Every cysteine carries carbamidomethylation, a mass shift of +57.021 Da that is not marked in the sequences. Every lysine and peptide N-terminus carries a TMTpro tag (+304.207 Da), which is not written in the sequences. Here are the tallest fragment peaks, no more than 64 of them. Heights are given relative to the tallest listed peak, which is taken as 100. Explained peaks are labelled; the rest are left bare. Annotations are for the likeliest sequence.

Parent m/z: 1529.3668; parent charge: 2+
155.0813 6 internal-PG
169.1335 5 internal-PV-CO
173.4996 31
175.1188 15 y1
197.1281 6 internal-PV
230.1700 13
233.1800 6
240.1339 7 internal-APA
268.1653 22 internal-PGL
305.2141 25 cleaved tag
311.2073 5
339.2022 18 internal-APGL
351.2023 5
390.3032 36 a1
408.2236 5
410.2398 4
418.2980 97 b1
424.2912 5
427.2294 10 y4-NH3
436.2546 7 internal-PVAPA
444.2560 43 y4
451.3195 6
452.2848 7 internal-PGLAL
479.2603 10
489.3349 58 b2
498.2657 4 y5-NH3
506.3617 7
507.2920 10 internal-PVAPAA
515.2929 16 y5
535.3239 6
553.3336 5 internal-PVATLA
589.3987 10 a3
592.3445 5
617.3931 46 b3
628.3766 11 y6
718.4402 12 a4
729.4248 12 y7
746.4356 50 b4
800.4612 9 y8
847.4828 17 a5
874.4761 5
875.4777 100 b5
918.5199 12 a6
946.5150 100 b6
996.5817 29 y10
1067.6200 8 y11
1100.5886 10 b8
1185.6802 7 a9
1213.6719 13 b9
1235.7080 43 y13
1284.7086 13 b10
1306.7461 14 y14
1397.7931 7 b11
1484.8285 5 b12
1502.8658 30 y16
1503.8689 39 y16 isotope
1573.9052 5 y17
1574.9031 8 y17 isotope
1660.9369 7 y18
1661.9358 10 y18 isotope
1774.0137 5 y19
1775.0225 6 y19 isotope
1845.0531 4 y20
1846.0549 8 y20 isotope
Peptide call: LAQEEAPGLALSAPVAPAAPVATLAPATR (99%)
Theoretical neutral mass: 3056.7195 Da
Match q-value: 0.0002
Organism: Rattus norvegicus
Precursor neutral mass: 3056.719 Da

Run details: The sample is from Rattus norvegicus. Recorded for this sample: material: whole brain. Cleavage enzyme: trypsin. Recorded with HCD fragmentation (instrument: Orbitrap Fusion).